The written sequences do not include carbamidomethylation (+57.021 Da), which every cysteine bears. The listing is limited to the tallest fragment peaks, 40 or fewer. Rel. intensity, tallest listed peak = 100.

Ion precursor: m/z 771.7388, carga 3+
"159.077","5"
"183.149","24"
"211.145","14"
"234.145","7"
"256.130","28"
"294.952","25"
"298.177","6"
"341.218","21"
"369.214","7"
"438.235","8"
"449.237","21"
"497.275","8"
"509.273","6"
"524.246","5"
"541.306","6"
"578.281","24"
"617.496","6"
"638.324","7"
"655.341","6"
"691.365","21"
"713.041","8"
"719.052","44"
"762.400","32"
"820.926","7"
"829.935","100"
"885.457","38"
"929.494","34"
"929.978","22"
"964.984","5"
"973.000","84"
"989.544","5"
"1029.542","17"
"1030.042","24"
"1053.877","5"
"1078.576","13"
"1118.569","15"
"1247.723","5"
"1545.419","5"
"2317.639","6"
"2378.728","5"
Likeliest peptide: TGPLSAQPSVEKENLAIESQSK, 99%
Mods: none
Explained intensity: 78%
Neutral mass: 2312.195 Da
Order taken from the database: T1-G2, S5-Q7, P8-K12, E13-L15, S19-Q20, S21-K22
Assignments: 159.077 (b2), 183.149 (internal-PL-CO), 211.145 (internal-PL), 234.145 (y2), 256.130 (b3), 298.177 (internal-PLS), 341.218 (a4), 369.214 (b4), 438.235 (b5-H2O), 449.237 (y4), 497.275 (internal-PLSAQ), 509.273 (b6-H2O), 578.281 (y5), 655.341 (b7), 691.365 (y6), 719.052 (y20+++), 762.400 (y7), 820.926 (y15-H2O++), 829.935 (y15++), 885.457 (y16-NH3++), 973.000 (y18++), 1029.542 (y19++), 1030.042 (y19++ iso1), 1118.569 (y10)

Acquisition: The sample was obtained from Homo sapiens. Digestion of the proteins employed trypsin. For these spectra the fragmentation method was HCD.